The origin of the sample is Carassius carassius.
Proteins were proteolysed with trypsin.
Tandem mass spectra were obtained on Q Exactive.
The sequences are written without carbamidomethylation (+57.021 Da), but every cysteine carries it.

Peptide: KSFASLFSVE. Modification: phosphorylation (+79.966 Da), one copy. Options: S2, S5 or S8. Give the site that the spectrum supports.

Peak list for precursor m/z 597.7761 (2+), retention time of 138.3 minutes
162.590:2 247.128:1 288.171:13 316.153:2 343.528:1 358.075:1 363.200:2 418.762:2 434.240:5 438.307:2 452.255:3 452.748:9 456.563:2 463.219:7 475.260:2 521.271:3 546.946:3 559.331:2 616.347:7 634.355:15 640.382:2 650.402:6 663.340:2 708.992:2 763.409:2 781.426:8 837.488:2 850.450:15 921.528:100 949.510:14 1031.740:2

The site is S8: KSFASLFS[+79.9663]VE. When tested against b5 at 521.271, b6 at 634.355 and b7 at 781.426, the placement at S8 holds and the placement at S5 does not. The modification must be on S8, not on S2, to fit b4 at 434.240, b6 at 634.355 and b7 at 781.426.

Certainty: 0.99
Fragment annotation: y2 (247.128), y3-98 (316.153), b3 (363.200), b4 (434.240), y4-98 (463.219), b9-98^2 (475.260), b5 (521.271), b6-18 (616.347), b6 (634.355), y6-98 (663.340), b7-18 (763.409), b7 (781.426), b8-98 (850.450), b9-98 (949.510)